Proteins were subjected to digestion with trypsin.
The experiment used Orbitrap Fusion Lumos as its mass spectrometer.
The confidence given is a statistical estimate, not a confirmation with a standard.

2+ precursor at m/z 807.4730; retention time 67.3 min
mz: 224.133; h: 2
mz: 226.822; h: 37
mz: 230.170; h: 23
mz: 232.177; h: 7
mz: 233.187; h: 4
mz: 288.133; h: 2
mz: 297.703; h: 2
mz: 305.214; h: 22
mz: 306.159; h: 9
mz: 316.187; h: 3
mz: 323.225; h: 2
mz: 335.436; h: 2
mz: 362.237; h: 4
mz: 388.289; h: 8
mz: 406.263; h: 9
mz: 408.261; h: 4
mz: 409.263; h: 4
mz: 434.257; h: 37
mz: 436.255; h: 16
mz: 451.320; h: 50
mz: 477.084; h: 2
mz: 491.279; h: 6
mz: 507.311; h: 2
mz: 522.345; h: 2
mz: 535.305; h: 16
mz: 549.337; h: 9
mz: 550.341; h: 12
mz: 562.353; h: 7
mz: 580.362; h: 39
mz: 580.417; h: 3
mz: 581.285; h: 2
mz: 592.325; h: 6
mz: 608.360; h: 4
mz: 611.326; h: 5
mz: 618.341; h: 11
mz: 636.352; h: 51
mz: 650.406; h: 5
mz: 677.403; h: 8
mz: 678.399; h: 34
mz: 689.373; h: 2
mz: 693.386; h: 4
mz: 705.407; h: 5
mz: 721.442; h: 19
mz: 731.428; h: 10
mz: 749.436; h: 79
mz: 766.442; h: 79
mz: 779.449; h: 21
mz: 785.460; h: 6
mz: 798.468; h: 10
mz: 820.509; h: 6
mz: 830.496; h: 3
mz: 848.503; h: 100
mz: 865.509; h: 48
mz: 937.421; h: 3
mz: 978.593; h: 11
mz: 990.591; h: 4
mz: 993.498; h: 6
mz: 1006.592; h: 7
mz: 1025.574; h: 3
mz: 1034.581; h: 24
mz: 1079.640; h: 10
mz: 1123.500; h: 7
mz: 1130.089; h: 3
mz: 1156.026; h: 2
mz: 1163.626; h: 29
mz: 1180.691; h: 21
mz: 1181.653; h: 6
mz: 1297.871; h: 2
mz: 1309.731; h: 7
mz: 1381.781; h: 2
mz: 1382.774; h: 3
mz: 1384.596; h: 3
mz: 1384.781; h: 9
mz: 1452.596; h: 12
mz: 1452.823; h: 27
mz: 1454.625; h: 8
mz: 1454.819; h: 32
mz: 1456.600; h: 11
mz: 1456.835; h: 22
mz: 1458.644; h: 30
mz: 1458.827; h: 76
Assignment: (tmtpro)-ETTIVWEK(tmtpro) (confident, 99%)
PTMs: a TMTpro tag on the N-terminus and a TMTpro tag on K8; Calculated monoisotopic mass: 1612.9322 Da; Mass error: -0.4 ppm; Backbone bonds with an ion: 7 of 7; Measured neutral mass: 1612.931 Da
Annotated peaks: 305.214 is tag ion; 316.187 is internal TTI; 406.263 is a1; 434.257 is b1; 451.320 is y1; 507.311 is a2; 535.305 is b2; 562.353 is y2-H2O; 580.362 is y2; 608.360 is a3; 618.341 is b3-H2O; 636.352 is b3; 721.442 is a4; 731.428 is b4-H2O; 749.436 is b4; 766.442 is y3; 798.468 is prec-H2O++; 820.509 is a5; 830.496 is b5-H2O; 848.503 is b5; 865.509 is y4; 978.593 is y5; 1006.592 is a6; 1034.581 is b6; 1079.640 is y6; 1163.626 is b7; 1180.691 is y7